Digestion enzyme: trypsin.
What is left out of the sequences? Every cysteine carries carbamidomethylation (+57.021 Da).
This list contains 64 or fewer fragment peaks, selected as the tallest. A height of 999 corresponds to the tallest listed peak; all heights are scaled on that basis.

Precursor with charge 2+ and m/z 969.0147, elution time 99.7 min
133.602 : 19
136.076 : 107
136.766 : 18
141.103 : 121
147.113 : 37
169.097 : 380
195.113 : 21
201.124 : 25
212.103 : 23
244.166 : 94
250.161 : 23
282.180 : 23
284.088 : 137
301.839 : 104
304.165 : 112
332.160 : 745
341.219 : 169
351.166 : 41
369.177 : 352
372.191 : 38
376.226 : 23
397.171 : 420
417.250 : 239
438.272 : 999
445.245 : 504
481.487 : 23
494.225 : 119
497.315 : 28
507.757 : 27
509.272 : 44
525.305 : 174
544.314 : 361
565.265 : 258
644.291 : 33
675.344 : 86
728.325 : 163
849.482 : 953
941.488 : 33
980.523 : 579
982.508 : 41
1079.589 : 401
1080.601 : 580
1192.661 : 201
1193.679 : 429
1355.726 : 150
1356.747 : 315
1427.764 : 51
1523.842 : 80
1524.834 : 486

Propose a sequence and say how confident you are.
ENGIPAYIVMPNISPPPK - 0.90; or NEGIPAYIVMPNISPPPK - 0.05
The order of two neighbouring residues is in doubt.

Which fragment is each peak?
147.113 → y1
244.166 → y2
341.219 → y3
438.272 → y4
525.305 → y5
849.482 → y8
980.523 → y9
1079.589 → y10
1192.661 → y11
1355.726 → y12
1523.842 → y14
284.088 → b3-NH3
397.171 → b4-NH3
494.225 → b5-NH3
565.265 → b6-NH3
728.325 → b7-NH3
141.103 → int PA-CO
169.097 → int PA
195.113 → int PP
201.124 → int IS
212.103 → int PN
282.180 → int IPA
332.160 → int PAY
376.226 → int YIV
445.245 → int IPAY
509.272 → int PNISP
544.314 → int PAYIV
136.076 → Imm-Y

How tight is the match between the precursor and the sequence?
Referenced to the computed m/z of 969.0137, the error is +1.0 ppm.

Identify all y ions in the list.
y1, y2, y3, y4, y5, y8, y9, y10, y11, y12 and y14.

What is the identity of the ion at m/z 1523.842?
Peak m/z 1523.842 -> y14: the last 14 residues (PAYIVMPNISPPPK), charge 1+.